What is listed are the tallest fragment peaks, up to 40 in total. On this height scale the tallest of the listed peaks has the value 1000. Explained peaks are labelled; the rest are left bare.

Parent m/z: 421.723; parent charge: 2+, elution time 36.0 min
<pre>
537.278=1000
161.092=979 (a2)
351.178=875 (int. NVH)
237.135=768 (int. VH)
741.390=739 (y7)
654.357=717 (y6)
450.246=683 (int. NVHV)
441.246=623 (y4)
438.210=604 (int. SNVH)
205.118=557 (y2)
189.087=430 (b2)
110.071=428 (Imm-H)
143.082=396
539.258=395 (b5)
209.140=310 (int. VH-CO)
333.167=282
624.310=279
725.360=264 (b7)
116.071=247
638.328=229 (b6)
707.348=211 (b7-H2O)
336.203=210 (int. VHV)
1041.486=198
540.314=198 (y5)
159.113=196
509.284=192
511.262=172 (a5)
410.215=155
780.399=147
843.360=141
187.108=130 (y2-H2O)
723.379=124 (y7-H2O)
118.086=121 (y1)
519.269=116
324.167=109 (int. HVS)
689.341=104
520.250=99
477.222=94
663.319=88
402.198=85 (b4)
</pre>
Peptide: TSNVHVSV, 99%
Chemical formula: C35H59N11O13
Explained intensity: 73%
Order taken from the database: none

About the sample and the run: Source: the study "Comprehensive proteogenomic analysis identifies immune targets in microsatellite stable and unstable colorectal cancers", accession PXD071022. Sample species: Homo sapiens. Digestion protocol: none (no protease). Measurements were performed with Orbitrap Ascend as the instrument.